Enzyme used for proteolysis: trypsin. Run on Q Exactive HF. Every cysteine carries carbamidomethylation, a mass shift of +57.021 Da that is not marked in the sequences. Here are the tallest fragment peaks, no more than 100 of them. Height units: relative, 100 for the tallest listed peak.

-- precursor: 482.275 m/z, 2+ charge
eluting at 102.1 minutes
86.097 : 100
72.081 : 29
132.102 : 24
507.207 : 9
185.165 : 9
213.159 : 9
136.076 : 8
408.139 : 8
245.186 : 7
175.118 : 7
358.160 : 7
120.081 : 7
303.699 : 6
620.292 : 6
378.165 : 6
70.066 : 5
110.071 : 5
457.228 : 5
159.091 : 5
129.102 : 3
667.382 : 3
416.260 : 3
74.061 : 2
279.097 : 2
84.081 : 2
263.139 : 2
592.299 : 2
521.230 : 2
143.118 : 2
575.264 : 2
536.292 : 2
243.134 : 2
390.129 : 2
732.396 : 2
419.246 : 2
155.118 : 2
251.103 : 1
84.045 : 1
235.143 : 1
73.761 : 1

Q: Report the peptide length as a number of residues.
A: 8 residues in total.

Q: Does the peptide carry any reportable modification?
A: No, none.

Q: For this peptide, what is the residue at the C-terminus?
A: Residue: leucine or isoleucine (L/I).

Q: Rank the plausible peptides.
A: VIEDYVLI
Match confidence: confident, 99%
Could also be: -

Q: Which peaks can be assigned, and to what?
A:
132.10	y1
245.19	y2
213.16	b2
457.23	b4
620.29	b5
185.17	a2
592.30	a5
235.14	int(YV-CO)
243.13	int(IE)
251.10	int(DY-CO)
263.14	int(YV)
279.10	int(DY)
358.16	int(IED)
378.17	int(DYV)
390.13	int(EDY-H2O)
408.14	int(EDY)
507.21	int(EDYV)
72.08	V immonium
84.05	E-H2O immonium
86.10	L/I immonium
136.08	Y immonium

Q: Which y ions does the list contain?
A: y1 and y2.

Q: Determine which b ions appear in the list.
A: b2, b4 and b5.

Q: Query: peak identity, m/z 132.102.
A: The ion at m/z 132.102 is y1, corresponding to the last residue (I), charge 1+.